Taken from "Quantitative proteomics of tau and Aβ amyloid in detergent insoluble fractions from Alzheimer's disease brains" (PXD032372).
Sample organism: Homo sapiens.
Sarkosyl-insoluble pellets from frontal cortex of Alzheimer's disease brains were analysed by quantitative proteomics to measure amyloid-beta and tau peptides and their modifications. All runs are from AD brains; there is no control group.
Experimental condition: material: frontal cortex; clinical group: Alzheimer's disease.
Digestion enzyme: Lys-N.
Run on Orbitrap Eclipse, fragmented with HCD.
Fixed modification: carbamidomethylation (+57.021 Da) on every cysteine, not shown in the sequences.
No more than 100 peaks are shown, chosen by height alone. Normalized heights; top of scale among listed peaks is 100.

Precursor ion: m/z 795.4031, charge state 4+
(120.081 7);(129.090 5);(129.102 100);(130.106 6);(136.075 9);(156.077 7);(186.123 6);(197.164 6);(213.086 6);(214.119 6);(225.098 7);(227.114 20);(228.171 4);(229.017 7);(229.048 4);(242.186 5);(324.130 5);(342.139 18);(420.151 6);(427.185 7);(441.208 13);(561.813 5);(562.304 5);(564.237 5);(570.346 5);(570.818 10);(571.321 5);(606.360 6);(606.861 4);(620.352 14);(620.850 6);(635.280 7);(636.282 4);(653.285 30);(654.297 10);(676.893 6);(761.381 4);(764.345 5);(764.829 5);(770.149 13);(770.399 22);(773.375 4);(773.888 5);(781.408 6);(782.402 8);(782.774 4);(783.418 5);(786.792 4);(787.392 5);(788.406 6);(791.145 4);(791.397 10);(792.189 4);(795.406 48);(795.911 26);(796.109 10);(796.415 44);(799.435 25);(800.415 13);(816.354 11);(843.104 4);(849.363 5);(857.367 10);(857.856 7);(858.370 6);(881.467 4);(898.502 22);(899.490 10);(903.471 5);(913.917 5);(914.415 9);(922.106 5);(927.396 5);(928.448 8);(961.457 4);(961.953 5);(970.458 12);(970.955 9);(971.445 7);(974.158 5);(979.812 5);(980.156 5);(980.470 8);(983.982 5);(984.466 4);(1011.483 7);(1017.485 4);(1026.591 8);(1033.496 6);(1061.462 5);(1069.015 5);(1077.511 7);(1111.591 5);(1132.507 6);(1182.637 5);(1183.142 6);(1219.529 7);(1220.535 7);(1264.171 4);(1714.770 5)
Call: KLGVTANDVKNVIIWGNHSSTQYPDVN(+0.98)HA, 0.99
Molecular formula: C140H216N40O45
Calculated mass: 3177.5843 Da
Explained intensity: 45%
Bonds covered: 16 of 28
From protein: Malate dehydrogenase, cytoplasmic (MDH1, P40925)
Precursor neutral mass: 3177.583 Da
Stretches of unproven order: G3-D8, W15-H18, S20-Q22, P24-D25, H28-A29
Peak labels: 136.075: immonium Y, 227.114: y2, 242.186: b2, 324.130: y3-H2O, 342.139: y3, 427.185: int PDVN(+0.98), 441.208: y4, 561.813: b11-H2O^2+, 562.304: b11-NH3^2+, 564.237: int PDVN(+0.98)H, 570.818: b11^2+, 571.321: b11^2+ isotope, 620.352: b12^2+, 620.850: b12^2+ isotope, 635.280: y6-H2O, 636.282: y6-H2O isotope, 653.285: y6, 676.893: b13^2+, 781.408: b8-H2O, 782.402: b8-NH3, 788.406: b22^3+, 791.145: precursor-NH3^4+, 791.397: precursor-NH3^4+ isotope, 795.406: precursor^4+, 799.435: b8, 816.354: y7, 857.367: y15^2+, 881.467: b9-NH3, 898.502: b9, 913.917: y16^2+, 914.415: y16^2+ isotope, 927.396: y8-NH3, 961.457: y17-H2O^2+, 961.953: y17-H2O^2+ isotope, 970.458: y17^2+, 970.955: y17^2+ isotope, 979.812: y27^3+, 1011.483: y18-NH3^2+, 1017.485: y28^3+, 1026.591: b10, 1132.507: y10, 1219.529: y11, 1220.535: y11 isotope